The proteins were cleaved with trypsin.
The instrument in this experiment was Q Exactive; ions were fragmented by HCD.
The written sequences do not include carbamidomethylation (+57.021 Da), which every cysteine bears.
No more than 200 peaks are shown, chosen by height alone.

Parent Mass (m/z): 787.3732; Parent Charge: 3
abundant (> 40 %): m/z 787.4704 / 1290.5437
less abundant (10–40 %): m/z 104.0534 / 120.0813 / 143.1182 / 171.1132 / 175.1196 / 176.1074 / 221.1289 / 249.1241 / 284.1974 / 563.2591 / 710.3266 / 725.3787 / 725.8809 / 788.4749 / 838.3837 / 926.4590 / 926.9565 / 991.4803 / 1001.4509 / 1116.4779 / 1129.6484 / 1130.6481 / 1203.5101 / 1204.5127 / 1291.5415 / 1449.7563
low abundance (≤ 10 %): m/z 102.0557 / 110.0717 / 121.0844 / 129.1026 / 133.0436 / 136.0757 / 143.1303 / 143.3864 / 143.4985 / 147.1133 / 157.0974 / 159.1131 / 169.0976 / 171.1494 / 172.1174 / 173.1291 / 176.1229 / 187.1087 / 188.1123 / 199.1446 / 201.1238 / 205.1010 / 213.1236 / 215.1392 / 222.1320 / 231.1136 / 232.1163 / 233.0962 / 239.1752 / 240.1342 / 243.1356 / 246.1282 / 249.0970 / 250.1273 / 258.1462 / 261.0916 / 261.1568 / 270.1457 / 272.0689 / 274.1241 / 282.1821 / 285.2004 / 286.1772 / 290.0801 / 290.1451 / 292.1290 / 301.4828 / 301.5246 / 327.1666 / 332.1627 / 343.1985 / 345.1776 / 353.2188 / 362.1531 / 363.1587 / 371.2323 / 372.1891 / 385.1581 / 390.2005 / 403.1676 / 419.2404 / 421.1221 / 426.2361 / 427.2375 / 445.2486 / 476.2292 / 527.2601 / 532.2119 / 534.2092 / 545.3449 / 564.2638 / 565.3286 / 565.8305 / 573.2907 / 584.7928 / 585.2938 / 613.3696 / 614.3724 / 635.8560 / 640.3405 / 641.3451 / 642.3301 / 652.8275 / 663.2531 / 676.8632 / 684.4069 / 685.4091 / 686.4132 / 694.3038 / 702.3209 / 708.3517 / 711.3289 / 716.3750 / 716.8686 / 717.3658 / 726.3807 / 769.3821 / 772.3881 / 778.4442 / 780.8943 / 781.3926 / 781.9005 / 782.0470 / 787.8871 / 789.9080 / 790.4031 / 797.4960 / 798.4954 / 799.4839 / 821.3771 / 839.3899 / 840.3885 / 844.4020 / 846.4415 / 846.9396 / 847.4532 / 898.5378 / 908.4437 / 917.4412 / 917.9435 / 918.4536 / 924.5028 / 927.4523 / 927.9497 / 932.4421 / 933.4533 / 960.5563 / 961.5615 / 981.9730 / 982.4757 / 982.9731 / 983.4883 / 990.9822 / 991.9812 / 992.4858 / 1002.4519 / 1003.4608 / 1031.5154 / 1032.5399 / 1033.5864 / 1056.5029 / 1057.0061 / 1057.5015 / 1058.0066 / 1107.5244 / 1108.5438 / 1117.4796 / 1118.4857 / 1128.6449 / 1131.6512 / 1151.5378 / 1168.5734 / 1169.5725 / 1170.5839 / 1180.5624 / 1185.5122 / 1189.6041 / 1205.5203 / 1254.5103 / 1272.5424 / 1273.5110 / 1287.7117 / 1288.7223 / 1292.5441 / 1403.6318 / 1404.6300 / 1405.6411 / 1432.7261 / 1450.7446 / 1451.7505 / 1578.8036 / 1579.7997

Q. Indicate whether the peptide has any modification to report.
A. Negative.

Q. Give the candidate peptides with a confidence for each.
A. FTMECLEPAIHVYELHENK
Confidence: 99%

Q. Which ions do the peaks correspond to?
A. y12++ = 725.3787, immonium F = 120.0813, a2 = 221.1289, y12++ iso1 = 725.8809, b2 = 249.1241, y15++ iso1 = 926.9565, y15++ = 926.4590, y12 = 1449.7563, immonium M = 104.0534, y16++ iso1 = 991.4803, b2-H2O = 231.1136, y9 = 1168.5734, y16++ = 990.9822, y7 = 932.4421, int(ECL) = 403.1676, y17++ iso1 = 1057.0061, y17++ iso2 = 1057.5015, y13-NH3++ = 781.3926, immonium H = 110.0717, y17++ = 1056.5029, y14++ = 846.4415, y15++ iso2 = 927.4523, y13-H2O++ = 780.8943, y8 = 1031.5154, b3-H2O = 362.1531, int(MEC) = 421.1221, y2 = 261.1568, y12++ iso2 = 726.3807, y16++ iso2 = 991.9812, y14++ iso1 = 846.9396, y9++ = 584.7928, y13++ iso1 = 790.4031, y16-H2O++ = 981.9730, y16-H2O++ iso1 = 982.4757, y4 = 527.2601, y7 iso1 = 933.4533, y16-H2O++ iso2 = 982.9731, y9 iso1 = 1169.5725, y5 = 640.3405, immonium Y = 136.0757, y3 = 390.2005, immonium C(cam) = 133.0436, y13++ = 789.9080, y6 = 769.3821, int(ECL-H2O) = 385.1581, y13-NH3++ iso1 = 781.9005, y15-NH3++ = 917.9435, y16++ iso3 = 992.4858, y1-H2O = 129.1026, int(ECLE) = 532.2119, int(PAIH) = 419.2404, y12-NH3 = 1432.7261, b3-H2O iso1 = 363.1587, y3-H2O = 372.1891, y1 = 147.1133, immonium E = 102.0557, a2 iso1 = 222.1320, y12-NH3++ = 716.8686, parent++ = 1180.5624, y12-NH3++ iso1 = 717.3658, int(MECL) = 534.2092, y17++ iso3 = 1058.0066, y9++ iso1 = 585.2938, y13 = 1578.8036, immonium F iso1 = 121.0844, b15++ = 917.4412, y15++ iso3 = 927.9497, y12-H2O++ = 716.3750, b2-H2O iso1 = 232.1163, y9 iso2 = 1170.5839, y9-NH3 = 1151.5378, y5 iso1 = 641.3451, b2 iso1 = 250.1273, int(PAI) = 282.1821, y13 iso1 = 1579.7997, y11++ = 676.8632
Probably co-isolated: GLLSSDYQFSWDR [z=2] - b2 = 171.1132, y1 = 175.1196, b3 = 284.1974, y2 = 290.1451, b4 = 371.2323, y3 = 476.2292, y4 = 563.2591, b6 = 573.2907, y5 = 710.3266, y6 = 838.3837, y7 = 1001.4509, y8 = 1116.4779, y9 = 1203.5101, y10 = 1290.5437, y11 = 1403.6318